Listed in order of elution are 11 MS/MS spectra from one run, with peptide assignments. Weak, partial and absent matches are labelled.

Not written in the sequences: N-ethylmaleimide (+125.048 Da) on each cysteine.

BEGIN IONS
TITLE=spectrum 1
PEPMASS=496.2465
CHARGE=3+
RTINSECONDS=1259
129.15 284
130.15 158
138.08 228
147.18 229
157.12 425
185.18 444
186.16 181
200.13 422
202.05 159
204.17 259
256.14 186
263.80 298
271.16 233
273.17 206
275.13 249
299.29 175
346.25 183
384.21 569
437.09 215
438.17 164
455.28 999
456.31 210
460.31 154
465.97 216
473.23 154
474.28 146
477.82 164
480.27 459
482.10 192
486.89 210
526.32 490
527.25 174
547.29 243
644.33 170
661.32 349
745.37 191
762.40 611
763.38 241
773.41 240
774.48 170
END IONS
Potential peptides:
  (+26)-SAAQAAAQTNSNAAGK [90%]
Order not shown by the fragments: S1-A2, A7-Q8
Matched peaks: {"129.15": "y1-H2O+", "138.08": "y3++", "147.18": "y1+", "157.12": "a2+", "185.18": "b2+", "204.17": "y2+", "256.14": "b3+", "275.13": "y3+", "346.25": "y4+", "384.21": "b4+", "455.28": "b5+", "456.31": "b5+ isotope", "460.31": "y5+", "526.32": "b6+", "527.25": "b6+ isotope", "547.29": "y6+", "644.33": "y7-NH3+", "661.32": "y7+", "745.37": "y8-NH3+", "762.40": "y8+", "763.38": "y8+ isotope"}

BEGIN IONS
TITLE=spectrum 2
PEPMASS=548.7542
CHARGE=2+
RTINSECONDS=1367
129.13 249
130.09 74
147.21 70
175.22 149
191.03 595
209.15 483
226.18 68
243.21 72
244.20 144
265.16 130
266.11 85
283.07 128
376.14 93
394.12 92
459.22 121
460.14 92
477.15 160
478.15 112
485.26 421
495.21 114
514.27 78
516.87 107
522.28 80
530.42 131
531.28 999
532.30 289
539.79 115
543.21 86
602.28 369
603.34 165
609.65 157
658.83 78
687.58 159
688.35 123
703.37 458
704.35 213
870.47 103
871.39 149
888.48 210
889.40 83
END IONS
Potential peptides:
  EGGQTAPASTR + a sodium ion in place of a proton (+21.982 Da) (site open) [90%]
Matched peaks: {"175.22": "y1+", "191.03": "b2-H2O+", "209.15": "b2+", "266.11": "b3+", "376.14": "b4-H2O+", "394.12": "b4+", "477.15": "b5-H2O+", "495.21": "b5+", "514.27": "y5-NH3+", "531.28": "y5+", "532.30": "y5+ isotope", "539.79": "precursor-H2O++", "602.28": "y6+", "603.34": "y6+ isotope", "703.37": "y7+", "704.35": "y7+ isotope", "870.47": "y9-H2O+", "888.48": "y9+", "889.40": "y9+ isotope"}

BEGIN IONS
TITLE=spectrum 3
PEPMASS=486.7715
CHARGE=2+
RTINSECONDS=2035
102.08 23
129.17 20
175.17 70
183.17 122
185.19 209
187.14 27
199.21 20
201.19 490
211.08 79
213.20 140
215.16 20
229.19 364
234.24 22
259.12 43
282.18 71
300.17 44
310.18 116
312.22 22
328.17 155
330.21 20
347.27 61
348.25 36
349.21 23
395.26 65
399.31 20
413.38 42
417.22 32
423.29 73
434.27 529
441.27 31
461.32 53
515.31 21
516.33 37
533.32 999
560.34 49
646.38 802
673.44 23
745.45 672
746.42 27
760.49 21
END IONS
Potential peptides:
  (+26)-EGSLVINSK [35%]
  something unlisted [65%]
Matched peaks: {"129.17": "y1-H2O+", "185.19": "a2+", "213.20": "b2+", "234.24": "y2+", "282.18": "b3-H2O+", "300.17": "b3+", "328.17": "y6-H2O++", "330.21": "y3-H2O+", "348.25": "y3+", "395.26": "b4-H2O+", "413.38": "b4+", "461.32": "y4+", "560.34": "y5+", "673.44": "y6+", "760.49": "y7+"}

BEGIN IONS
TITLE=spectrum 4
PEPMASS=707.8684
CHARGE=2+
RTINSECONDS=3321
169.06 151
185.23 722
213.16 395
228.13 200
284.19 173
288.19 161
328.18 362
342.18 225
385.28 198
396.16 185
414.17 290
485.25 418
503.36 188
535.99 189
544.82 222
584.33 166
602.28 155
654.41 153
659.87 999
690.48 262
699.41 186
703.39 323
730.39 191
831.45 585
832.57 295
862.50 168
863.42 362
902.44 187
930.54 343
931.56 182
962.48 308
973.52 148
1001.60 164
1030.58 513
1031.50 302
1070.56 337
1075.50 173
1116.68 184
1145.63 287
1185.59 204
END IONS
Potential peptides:
  (ac)-AGGADAVQTVTGGLR [80%]
  something unlisted [20%]
Matched peaks: {"228.13": "b3+", "288.19": "y2+", "328.18": "y3-NH3+", "385.28": "y4-NH3+", "396.16": "b5-H2O+", "414.17": "b5+", "485.25": "b6+", "503.36": "y5+", "584.33": "b7+", "602.28": "y6+", "703.39": "y7+", "831.45": "y8+", "832.57": "y8+ isotope", "930.54": "y9+", "931.56": "y9+ isotope", "1001.60": "y10+", "1070.56": "b12+", "1116.68": "y11+"}

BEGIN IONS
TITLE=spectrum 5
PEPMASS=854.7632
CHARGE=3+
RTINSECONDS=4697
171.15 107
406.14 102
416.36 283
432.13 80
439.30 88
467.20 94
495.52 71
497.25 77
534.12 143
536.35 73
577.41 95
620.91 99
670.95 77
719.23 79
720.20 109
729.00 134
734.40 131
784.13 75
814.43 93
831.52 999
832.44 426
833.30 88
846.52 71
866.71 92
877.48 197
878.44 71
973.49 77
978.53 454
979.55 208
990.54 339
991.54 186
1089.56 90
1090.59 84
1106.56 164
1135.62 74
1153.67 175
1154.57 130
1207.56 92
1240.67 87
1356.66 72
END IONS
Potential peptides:
  (ac)-KTPQGPPEIYSDTQFPSLQSTAK [85%]
  something unlisted [15%]
Molecular formula: C114H176N28O39
Order not shown by the fragments: T2-Q4, G5-E8, S17-Q19, S20-K23
Matched peaks: {"171.15": "b1+", "406.14": "y4+", "416.36": "y8++", "439.30": "b8++", "497.25": "b4+", "536.35": "b5-H2O+", "577.41": "b10++", "620.91": "b11++", "720.20": "b13-H2O++ or b13-NH3++", "729.00": "b13++", "734.40": "y7+", "784.13": "b14-H2O++", "814.43": "y8-NH3+", "831.52": "y8+", "832.44": "y8+ isotope", "866.71": "b15++", "877.48": "b8+", "878.44": "b8+ isotope", "973.49": "b9-NH3+", "978.53": "y9+", "979.55": "y9+ isotope", "990.54": "b9+", "991.54": "b9+ isotope", "1089.56": "y10-NH3+", "1106.56": "y10+", "1135.62": "b10-H2O+", "1153.67": "b10+", "1154.57": "b10+ isotope", "1207.56": "y11+", "1240.67": "b11+"}

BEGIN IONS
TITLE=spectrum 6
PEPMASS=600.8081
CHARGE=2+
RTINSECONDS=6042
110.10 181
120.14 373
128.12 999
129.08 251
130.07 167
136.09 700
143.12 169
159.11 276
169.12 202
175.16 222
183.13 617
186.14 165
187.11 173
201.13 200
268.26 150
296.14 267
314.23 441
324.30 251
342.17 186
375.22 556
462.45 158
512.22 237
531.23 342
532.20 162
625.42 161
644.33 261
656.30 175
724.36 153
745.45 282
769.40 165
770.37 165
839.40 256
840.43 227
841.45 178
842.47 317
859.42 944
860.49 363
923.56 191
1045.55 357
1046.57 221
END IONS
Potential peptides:
  (ac)-LWNTLGVCK [65%]
  something unlisted [35%]
Matched peaks: {"128.12": "a1+", "159.11": "Imm-W", "314.23": "a2+", "324.30": "b2-H2O+", "342.17": "b2+", "375.22": "y2+", "531.23": "y4+", "532.20": "y4+ isotope", "644.33": "y5+", "745.45": "y6+", "859.42": "y7+", "860.49": "y7+ isotope", "1045.55": "y8+", "1046.57": "y8+ isotope"}

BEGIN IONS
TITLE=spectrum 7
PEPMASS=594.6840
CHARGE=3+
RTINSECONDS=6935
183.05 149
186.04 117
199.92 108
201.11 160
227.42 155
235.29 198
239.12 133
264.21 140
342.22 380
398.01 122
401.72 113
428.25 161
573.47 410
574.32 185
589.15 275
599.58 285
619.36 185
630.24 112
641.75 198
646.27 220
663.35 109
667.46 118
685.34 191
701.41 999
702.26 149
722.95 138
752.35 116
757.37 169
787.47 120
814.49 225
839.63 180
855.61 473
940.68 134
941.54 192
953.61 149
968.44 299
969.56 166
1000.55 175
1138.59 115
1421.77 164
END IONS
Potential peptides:
  (ac)-KEVEVVEIIQATIIR [45%]
  something unlisted [55%]
Matched peaks: {"201.11": "y3++", "428.25": "b7++", "573.47": "y5+", "574.32": "y5+ isotope", "701.41": "y6+", "702.26": "y6+ isotope", "814.49": "y7+", "855.61": "b7+", "968.44": "b8+", "969.56": "b8+ isotope"}

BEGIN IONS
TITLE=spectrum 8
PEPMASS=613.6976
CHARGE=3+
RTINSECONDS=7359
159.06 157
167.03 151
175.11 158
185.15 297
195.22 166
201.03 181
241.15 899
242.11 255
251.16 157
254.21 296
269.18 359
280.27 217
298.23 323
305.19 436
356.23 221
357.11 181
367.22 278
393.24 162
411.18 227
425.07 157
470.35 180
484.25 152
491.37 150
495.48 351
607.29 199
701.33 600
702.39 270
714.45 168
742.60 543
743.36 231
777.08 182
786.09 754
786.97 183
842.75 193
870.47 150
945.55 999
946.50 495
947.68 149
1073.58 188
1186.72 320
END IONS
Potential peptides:
  (ac)-LLSPSILKPFPLWTGK [85%]
  something unlisted [15%]
Molecular formula: C91H143N19O21
Order not shown by the fragments: P4-I6, P9-F10, P11-L12, T14-K16
Matched peaks: {"159.06": "Imm-W", "241.15": "a2+", "251.16": "b2-H2O+", "269.18": "b2+", "305.19": "y3+", "356.23": "b3+", "491.37": "y4+", "495.48": "y13+++", "701.33": "y6+", "702.39": "y6+ isotope", "742.60": "y13++", "777.08": "y14-H2O++", "786.09": "y14++", "842.75": "y15++", "945.55": "y8+", "946.50": "y8+ isotope", "1073.58": "y9+", "1186.72": "y10+"}

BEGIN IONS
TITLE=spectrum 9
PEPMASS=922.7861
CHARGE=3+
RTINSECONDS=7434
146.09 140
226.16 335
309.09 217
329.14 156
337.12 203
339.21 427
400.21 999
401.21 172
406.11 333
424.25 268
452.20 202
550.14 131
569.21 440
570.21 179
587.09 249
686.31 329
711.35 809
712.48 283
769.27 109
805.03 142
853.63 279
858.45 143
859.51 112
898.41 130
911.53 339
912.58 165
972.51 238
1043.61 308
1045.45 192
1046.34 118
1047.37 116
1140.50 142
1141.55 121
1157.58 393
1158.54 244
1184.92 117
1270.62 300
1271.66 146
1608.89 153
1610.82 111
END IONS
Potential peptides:
  (+26)-M(ox)YSYVTEELPQLINANFPVDPQR [80%]
  something unlisted [20%]
Matched peaks: {"146.09": "a1+", "309.09": "a2+", "337.12": "b2+", "400.21": "y3+", "401.21": "y3+ isotope", "406.11": "b3-H2O+", "424.25": "b3+", "569.21": "b4-H2O+", "570.21": "b4-H2O+ isotope", "587.09": "b4+", "686.31": "b5+", "711.35": "y6+", "712.48": "y6+ isotope", "769.27": "b6-H2O+", "805.03": "y14++", "853.63": "b14-H2O++", "858.45": "y7+", "898.41": "b7-H2O+ or b15++", "972.51": "y8+", "1043.61": "y9+", "1045.45": "b8+", "1046.34": "b8+ isotope", "1140.50": "b9-H2O+", "1141.55": "b9-H2O+ isotope", "1157.58": "y10+", "1270.62": "y11+", "1271.66": "y11+ isotope", "1608.89": "y14+"}

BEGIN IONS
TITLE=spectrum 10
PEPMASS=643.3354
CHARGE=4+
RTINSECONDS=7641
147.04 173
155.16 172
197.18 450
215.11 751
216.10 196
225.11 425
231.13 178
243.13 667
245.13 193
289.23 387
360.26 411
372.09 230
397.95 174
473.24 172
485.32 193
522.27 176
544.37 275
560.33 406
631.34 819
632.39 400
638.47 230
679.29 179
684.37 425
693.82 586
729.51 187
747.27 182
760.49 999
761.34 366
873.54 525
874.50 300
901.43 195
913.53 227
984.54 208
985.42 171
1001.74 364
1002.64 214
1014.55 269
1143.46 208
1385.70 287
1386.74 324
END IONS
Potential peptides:
  (ac)-SLEGDLEDLKDQIAQLEASLAAAK [80%]
  something unlisted [20%]
Matched peaks: {"147.04": "y1+", "215.11": "a2+", "225.11": "b2-H2O+", "243.13": "b2+", "289.23": "y3+", "360.26": "y4+", "372.09": "b3+", "473.24": "y5+", "544.37": "b5+", "560.33": "y6+", "631.34": "y7+", "632.39": "y7+ isotope", "684.37": "b12-H2O++", "693.82": "b12++", "760.49": "y8+", "761.34": "y8+ isotope", "873.54": "y9+", "874.50": "y9+ isotope", "901.43": "b8+", "984.54": "y10-NH3+", "1001.74": "y10+", "1002.64": "y10+ isotope", "1014.55": "b9+ or y19++", "1385.70": "b12+"}

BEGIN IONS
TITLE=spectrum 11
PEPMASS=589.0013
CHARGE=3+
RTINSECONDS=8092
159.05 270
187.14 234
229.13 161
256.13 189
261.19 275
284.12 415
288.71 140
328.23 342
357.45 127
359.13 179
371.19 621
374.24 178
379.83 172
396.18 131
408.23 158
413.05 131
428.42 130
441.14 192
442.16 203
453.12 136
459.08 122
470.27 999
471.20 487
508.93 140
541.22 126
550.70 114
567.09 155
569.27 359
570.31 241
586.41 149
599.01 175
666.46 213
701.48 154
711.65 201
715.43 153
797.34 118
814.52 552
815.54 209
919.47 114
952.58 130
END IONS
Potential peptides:
  (ac)-VNDVVPWVLDVILNK [90%]
Molecular formula: C83H133N19O23
Order not shown by the fragments: V1-N2, W7-V8, V11-I12, N14-K15
Matched peaks: {"159.05": "Imm-W", "256.13": "b2+", "261.19": "y2+", "371.19": "b3+", "374.24": "y3+", "408.23": "y7++", "470.27": "b4+", "550.70": "y9++", "569.27": "b5+", "586.41": "y5+", "599.01": "y10++", "666.46": "b6+", "701.48": "y6+", "814.52": "y7+", "815.54": "y7+ isotope"}

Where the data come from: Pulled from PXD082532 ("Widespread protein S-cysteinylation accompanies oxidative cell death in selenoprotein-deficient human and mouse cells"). Organisms in this study: Homo sapiens and Mus musculus. Experimental condition: extract: in-gel tryptic digest. The proteins had been digested by trypsin. Fragmentation was carried out by HCD, with Orbitrap Fusion Lumos as the instrument. Fragments were measured at unit resolution, so match them within 0.5 m/z.